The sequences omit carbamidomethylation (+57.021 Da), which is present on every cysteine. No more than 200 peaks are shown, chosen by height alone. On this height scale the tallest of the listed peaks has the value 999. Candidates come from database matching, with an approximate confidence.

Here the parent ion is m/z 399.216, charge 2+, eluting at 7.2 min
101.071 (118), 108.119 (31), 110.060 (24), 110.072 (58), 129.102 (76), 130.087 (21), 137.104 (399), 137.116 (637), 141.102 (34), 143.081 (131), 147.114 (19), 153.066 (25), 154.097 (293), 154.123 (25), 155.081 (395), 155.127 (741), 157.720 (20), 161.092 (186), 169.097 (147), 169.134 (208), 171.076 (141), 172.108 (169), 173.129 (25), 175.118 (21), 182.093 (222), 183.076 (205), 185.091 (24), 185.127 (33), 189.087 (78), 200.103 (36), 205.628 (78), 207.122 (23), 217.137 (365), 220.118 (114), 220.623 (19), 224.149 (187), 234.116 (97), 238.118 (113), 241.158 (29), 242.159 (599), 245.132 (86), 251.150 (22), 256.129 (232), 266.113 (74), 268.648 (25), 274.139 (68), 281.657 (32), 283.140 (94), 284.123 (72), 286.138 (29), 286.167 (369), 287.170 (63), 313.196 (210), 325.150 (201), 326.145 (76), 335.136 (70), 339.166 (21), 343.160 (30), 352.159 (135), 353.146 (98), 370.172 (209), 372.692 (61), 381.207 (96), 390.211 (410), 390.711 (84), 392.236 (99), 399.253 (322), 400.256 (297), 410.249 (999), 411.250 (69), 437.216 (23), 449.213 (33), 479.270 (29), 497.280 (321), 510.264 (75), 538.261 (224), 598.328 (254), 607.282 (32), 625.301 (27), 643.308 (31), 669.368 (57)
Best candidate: QATSPASK(+8) (confidence 99%)
Modifications: a heavy SILAC label on K8
Formula: C26[13C]6H56N8[15N]2O13
Calculated mass: 796.4170 Da
Intensity explained: 60%
Bond coverage: 7 of 7
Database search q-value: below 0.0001
Organism: Homo sapiens
Order not shown by the fragments: none
Identified fragments: 155.127: y1, 242.159: y2, 313.196: y3, 410.249: y4, 205.628: y4++, 497.280: y5, 598.328: y6, 669.368: y7, 200.103: b2, 643.308: b7, 137.116: y1-H2O, 224.149: y2-H2O, 392.236: y4-H2O, 479.270: y5-H2O, 182.093: b2-H2O, 183.076: b2-NH3, 283.140: b3-H2O, 284.123: b3-NH3, 370.172: b4-H2O, 538.261: b6-H2O, 101.071: a1, 172.108: a2, 390.211: prec-H2O++, 141.102: int(PA-CO), 161.092: int(TS-CO), 169.097: int(PA), 171.076: int(TS-H2O), 185.091: int(SP), 189.087: int(TS), 238.118: int(SPA-H2O), 256.129: int(SPA), 286.138: int(TSP), 343.160: int(SPAS), 390.711: prec-H2O++ iso1, 411.250: y4 iso1

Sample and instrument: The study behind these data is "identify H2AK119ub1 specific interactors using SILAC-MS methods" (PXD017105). Sample species: Homo sapiens. Proteins were subjected to digestion with trypsin. Instrument: Q Exactive (fragmentation by HCD).